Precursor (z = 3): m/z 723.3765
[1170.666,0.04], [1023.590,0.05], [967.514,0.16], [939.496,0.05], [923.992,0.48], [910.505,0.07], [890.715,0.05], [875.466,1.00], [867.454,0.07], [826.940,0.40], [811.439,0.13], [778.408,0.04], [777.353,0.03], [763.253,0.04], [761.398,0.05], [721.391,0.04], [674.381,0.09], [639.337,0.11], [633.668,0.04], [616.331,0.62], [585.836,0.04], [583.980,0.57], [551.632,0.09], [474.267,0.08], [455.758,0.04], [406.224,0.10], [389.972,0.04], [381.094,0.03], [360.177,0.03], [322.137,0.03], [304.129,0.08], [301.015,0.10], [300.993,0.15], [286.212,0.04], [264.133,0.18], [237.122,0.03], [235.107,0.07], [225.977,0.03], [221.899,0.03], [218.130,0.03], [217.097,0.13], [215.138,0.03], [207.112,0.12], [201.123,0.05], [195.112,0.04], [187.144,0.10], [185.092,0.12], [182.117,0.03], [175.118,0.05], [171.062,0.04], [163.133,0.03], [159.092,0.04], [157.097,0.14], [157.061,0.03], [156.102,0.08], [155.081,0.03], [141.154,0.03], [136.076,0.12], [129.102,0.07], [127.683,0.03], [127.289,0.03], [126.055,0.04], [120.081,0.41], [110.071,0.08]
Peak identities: 110.071 immonium H, 120.081 immonium F, 157.097 int(SP-CO), 175.118 y1, 185.092 int(SP), 195.112 int(PP), 207.112 a2, 217.097 b2-H2O, 235.107 b2, 304.129 b3-H2O, 322.137 b3, 406.224 y6++, 455.758 y7++, 474.267 y4, 585.836 y9++, 616.331 y16+++, 674.381 y5, 721.391 y12++, 778.408 y13++, 811.439 y6, 826.940 y14++, 875.466 y15++, 910.505 y7, 923.992 y16++, 967.514 y17++, 1023.590 y8, 1170.666 y9
Proposed sequence: FSSPPPNAAEFLVHK(lac)GIER (low); alternatively FSSPPPNAAEFIVHK(lac)GIER (low)
I/L variants: identical fragment masses.
Neutral mass: 2167.108 Da

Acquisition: This sample is of Frankliniella sp. BIOUG14947-G11 origin. Conditions of this sample: material: whole insect; extract: anti-lactyllysine immunoaffinity enrichment. The digest was prepared with trypsin. Instrument: Q Exactive HF (fragmentation by HCD).